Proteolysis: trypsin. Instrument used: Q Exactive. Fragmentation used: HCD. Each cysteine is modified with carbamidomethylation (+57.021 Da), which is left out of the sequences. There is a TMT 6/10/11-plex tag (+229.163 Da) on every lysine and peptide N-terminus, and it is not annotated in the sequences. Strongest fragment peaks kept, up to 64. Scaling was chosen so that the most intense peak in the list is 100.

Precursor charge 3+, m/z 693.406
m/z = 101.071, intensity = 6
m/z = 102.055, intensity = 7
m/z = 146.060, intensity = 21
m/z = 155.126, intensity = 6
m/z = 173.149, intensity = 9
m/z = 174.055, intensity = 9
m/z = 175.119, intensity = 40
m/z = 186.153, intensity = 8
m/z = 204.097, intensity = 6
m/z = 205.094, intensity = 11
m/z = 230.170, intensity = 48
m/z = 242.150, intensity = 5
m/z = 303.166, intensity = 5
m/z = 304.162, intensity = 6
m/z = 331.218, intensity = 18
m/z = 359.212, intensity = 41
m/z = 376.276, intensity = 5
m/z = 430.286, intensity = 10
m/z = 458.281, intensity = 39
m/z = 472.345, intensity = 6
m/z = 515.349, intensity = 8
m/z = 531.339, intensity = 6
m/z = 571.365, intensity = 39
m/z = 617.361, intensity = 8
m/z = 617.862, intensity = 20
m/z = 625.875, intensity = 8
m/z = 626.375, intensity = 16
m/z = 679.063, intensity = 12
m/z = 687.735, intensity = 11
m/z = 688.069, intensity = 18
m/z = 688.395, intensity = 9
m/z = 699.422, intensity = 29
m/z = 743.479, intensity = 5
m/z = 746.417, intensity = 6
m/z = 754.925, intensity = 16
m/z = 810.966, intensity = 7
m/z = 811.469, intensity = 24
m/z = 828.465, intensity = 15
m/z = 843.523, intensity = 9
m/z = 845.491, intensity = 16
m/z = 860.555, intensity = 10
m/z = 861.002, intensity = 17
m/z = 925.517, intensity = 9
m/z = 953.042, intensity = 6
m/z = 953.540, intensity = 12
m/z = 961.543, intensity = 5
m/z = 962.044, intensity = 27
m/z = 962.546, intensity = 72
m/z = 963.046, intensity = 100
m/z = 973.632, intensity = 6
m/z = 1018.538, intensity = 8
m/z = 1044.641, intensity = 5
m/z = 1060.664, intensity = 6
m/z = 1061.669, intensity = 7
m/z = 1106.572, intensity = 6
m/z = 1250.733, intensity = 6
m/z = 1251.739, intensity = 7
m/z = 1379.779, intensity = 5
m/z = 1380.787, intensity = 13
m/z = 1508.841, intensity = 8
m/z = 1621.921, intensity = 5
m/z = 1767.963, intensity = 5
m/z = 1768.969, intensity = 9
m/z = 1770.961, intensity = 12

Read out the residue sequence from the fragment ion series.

Taking the precursor at m/z 693.406 with its charge of 3+, we get a neutral mass of 2077.196 Da.

y series, read from the C-terminus, beginning at water plus a proton (19.018):
y1 175.119: +156.101 = R
y? 860.555: +685.436 = an open gap
y? 973.632: +113.077 = L/I
y? 1060.664: +87.032 = S
y? 1250.733: +190.069 = W(+3.99)
y? 1379.779: +129.046 = E
Last y -> MH+ (whole peptide): 698.42 = an open gap

Take a proton (1.007) as the start and read the b series from the N-terminus:
b1 359.212: +358.205 = E with the terminal +229.16
b2 458.281: +99.069 = V
b3 571.365: +113.084 = L/I
b4 699.422: +128.057 = Q
b5 828.465: +129.043 = E
b6 1018.538: +190.073 = W(+3.99)

That gives EVLQEW[Trp->Kynurenin]SL{685.436}R; these steps do not settle the rest. L is written for L/I.

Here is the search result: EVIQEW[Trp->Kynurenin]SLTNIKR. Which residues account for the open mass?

685.436 Da is TNIK[TMT6plex], whose residues add up to 685.433.
Total: 2077.194 Da calculated, 2077.196 Da from the precursor.

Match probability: 0.90
Peak assignments: 175.12 y1+, 860.56 y5+, 973.63 y6+, 1060.66 y7+, 1250.73 y8+, 625.88 y8++, 1379.78 y9+, 810.97 y11++, 359.21 b1+, 458.28 b2+, 571.37 b3+, 699.42 b4+, 828.47 b5+, 1018.54 b6+, 515.35 y2-NH3+, 843.52 y5-NH3+, 617.36 y8-NH3++, 331.22 a1+, 430.29 a2+, 687.74 parent-NH3+++, 101.07 Q immonium, 102.06 E immonium, 230.17 cleaved tag, 688.07 parent-NH3+++ M+1, 1061.67 y7+ M+1, 1251.74 y8+ M+1